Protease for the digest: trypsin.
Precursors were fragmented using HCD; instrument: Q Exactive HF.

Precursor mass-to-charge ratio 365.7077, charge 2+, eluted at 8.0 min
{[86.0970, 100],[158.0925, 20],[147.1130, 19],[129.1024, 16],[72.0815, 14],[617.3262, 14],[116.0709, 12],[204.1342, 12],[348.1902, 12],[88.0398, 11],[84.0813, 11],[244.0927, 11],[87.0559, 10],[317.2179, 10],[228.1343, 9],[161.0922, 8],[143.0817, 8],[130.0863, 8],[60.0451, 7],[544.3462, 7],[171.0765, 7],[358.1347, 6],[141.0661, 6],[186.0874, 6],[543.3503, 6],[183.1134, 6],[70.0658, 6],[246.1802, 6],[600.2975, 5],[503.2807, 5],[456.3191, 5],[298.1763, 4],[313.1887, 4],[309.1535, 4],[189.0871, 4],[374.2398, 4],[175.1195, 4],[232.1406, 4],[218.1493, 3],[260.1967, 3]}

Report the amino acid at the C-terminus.
Lysine (K).

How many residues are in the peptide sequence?
Residue count: 7.

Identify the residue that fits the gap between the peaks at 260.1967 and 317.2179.
A difference of 57.0212 is observed; it matches glycine (G), residue mass 57.0215.

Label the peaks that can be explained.
Imm-L/I: 86.10
y1+: 147.11
y1-H2O+: 129.10
a1+: 88.04
Imm-K-NH3: 84.08
b2+: 244.09
y3+: 317.22
int. LGG: 228.13
y1-NH3+: 130.09
y4+: 374.24
y2+: 260.20

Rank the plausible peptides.
DQLGGLK
Estimated confidence: 0.90
Alternatives: LNGEVAK (0.05)
The evidence is split between these peptides.

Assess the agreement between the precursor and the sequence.
Against the calculated m/z of 365.7083, the error is -1.7 ppm.

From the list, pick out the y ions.
y1, y2, y3 and y4.

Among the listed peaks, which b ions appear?
b2.

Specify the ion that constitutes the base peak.
The ion Imm-L/I gives the peak at m/z 86.0970; it corresponds to the immonium ion of leucine or isoleucine.